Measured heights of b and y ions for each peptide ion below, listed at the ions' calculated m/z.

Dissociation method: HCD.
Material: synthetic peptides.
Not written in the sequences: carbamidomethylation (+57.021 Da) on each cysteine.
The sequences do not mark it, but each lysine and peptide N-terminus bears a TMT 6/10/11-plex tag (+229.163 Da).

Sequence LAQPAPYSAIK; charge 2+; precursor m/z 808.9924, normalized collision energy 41
343.254 100 (b1+) | 376.276 70 (y1+) | 414.291 97 (b2+) | 454.276 1 (y6++) | 489.360 30 (y2+) | 542.350 89 (b3+) | 560.397 19 (y3+) | 602.350 2 (y9++) |
639.403 8 (b4+) | 647.429 27 (y4+) | 710.440 21 (b5+) | 810.492 9 (y5+) | 907.545 43 (y6+) | 970.556 2 (b7+) | 978.582 7 (y7+) | 1057.588 4 (b8+) |
1075.635 17 (y8+) | 1128.625 3 (b9+)

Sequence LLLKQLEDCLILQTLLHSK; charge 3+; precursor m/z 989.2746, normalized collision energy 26
376.276 17 (y1+) | 463.308 50 (y2+) | 600.367 83 (y3+) | 706.450 33 (b8++) | 713.451 50 (y4+) | 786.465 17 (b9++) | 826.535 17 (y5+) | 843.007 50 (b10++) |
899.549 100 (b11++) | 927.582 33 (y6+) | 956.091 67 (b12++) | 1020.121 50 (b13++) | 1055.641 33 (y7+) | 1070.644 33 (b14++) | 1127.186 17 (b15++) | 1168.725 33 (y8+) |
1183.729 33 (b16++)

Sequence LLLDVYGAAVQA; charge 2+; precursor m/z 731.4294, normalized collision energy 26
218.114 36 (y2+) | 317.182 9 (y3+) | 388.219 3 (y4+) | 456.338 3 (b2+) | 569.422 3 (b3+) | 684.449 16 (b4+) | 783.518 47 (b5+) | 946.581 26 (b6+) |
1003.603 35 (b7+) | 1074.640 47 (b8+) | 1145.677 100 (b9+) | 1244.745 74 (b10+)

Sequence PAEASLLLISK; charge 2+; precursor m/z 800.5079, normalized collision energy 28
376.276 50 (y1+) | 398.260 24 (b2+) | 463.308 100 (y2+) | 527.303 48 (b3+) | 576.392 53 (y3+) | 598.340 34 (b4+) | 685.372 23 (b5+) | 689.476 46 (y4+) |
798.456 44 (b6+) | 802.560 41 (y5+) | 911.540 43 (b7+) | 915.644 12 (y6+) | 1002.676 23 (y7+) | 1024.624 39 (b8+) | 1073.713 26 (y8+) | 1137.708 28 (b9+) |
1202.756 11 (y9+) | 1224.740 9 (b10+)

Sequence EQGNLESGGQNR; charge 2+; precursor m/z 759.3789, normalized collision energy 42
175.119 73 (y1+) | 289.162 9 (y2+) | 359.213 100 (b1+) | 487.271 41 (b2+) | 531.263 16 (y5+) | 544.293 27 (b3+) | 618.295 76 (y6+) | 658.336 92 (b4+) |
747.338 25 (y7+) | 771.420 43 (b5+) | 860.422 12 (y8+) | 900.462 46 (b6+) | 987.494 20 (b7+) | 1031.486 28 (y10+) | 1044.516 11 (b8+) | 1101.537 19 (b9+) |
1159.545 24 (y11+)